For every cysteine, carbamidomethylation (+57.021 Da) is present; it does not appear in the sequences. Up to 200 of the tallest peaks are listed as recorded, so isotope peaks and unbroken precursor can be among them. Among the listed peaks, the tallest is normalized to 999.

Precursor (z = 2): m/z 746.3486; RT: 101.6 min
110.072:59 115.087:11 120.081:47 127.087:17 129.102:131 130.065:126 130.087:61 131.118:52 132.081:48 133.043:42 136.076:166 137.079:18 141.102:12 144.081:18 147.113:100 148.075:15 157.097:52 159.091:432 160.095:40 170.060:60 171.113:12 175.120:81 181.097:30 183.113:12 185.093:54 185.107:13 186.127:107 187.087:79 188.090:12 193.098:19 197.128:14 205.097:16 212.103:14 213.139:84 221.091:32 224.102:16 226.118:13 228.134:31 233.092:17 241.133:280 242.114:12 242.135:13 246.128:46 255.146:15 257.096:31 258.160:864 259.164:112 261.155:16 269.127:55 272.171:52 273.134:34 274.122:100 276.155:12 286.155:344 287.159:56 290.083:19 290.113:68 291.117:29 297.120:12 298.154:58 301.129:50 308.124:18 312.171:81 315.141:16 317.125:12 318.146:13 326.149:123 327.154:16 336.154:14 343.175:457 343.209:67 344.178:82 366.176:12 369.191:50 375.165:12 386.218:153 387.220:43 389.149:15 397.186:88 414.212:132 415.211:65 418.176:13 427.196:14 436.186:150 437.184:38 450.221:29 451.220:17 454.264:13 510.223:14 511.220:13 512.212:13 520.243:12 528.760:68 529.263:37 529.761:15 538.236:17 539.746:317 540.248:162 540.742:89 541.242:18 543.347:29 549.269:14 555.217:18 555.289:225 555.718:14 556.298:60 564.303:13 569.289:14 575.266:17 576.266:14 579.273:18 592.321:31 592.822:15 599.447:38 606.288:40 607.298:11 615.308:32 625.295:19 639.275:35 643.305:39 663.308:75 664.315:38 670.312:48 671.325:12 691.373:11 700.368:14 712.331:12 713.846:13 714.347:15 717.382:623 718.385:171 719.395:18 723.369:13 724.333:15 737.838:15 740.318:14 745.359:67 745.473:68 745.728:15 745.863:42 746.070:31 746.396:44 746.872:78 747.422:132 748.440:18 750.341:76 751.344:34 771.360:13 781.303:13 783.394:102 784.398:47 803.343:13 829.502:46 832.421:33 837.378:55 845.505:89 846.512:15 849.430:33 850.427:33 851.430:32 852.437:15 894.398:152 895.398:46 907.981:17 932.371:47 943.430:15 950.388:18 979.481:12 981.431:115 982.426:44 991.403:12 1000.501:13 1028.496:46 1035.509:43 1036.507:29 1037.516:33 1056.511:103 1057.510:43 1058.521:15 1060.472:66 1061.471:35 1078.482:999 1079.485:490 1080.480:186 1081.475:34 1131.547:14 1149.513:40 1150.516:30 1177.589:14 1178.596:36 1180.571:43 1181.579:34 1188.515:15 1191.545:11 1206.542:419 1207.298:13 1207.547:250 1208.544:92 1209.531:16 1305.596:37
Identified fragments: 147.113 y1 +K | 276.155 y2 +E | 436.186 y3 +C | 549.269 y4 +I | 606.288 y5 +G | 663.308 y6 +G | 750.341 y7 +S | 837.378 y8 +S | 894.398 y9 +G | 981.431 y10 +S | 1078.482 y11 +P | 539.746 y11²⁺ | 1149.513 y12 +A | 575.266 y12²⁺ | 1206.542 y13 +G | 1305.596 y14 +V | 286.155 b2 +WV | 343.175 b3 +G | 414.212 b4 +A | 943.430 b11 | 1056.511 b12 +I | 129.102 y1-H2O | 130.087 y1-NH3 | 418.176 y3-H2O | 1060.472 y11-H2O | 724.333 b8-H2O | 258.160 a2 | 386.218 a4 | 737.838 precursor-NH3²⁺ | 157.097 int. VG | 171.113 int. GI | 185.093 int. PS | 224.102 int. PSG-H2O | 226.118 int. GAP | 228.134 int. VGA | 242.114 int. PSG | 246.128 int. IC-CO | 274.122 int. IC | 133.043 immonium C(cam) | 159.091 immonium W | 160.095 immonium W isotope | 259.164 a2 isotope | 287.159 b2 isotope | 344.178 b3 isotope | 387.220 a4 isotope | 540.248 y11²⁺ isotope | 664.315 y6 isotope | 751.344 y7 isotope | 895.398 y9 isotope | 982.426 y10 isotope | 1057.510 b12 isotope | 1058.521 b12 2nd isotope | 1061.471 y11-H2O isotope | 1079.485 y11 isotope | 1080.480 y11 2nd isotope | 1081.475 y11 3rd isotope | 1150.516 y12 isotope | 1207.547 y13 isotope | 1208.544 y13 2nd isotope
Top hit: WVGAPSGSSGGICEK
Confidence: high, 99%
Formula: C63H98N18O22S; Error: +0.2 ppm; Source protein: Disintegrin and metalloproteinase domain-containing protein 10 (ADAM10, O14672); Species: Homo sapiens; Order taken from the database: none

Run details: The analysed material came from Homo sapiens. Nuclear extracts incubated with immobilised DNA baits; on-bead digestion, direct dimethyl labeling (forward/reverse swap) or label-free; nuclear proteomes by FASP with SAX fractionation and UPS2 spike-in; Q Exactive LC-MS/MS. Experimental condition: material: peripheral blood mononuclear cell nuclear extract; treatment: none (nuclear proteome); extract: nuclear extract, FASP digest; method: label-free, SAX fractionation; fraction: SAX pH 11. Precursor fragmentation: HCD.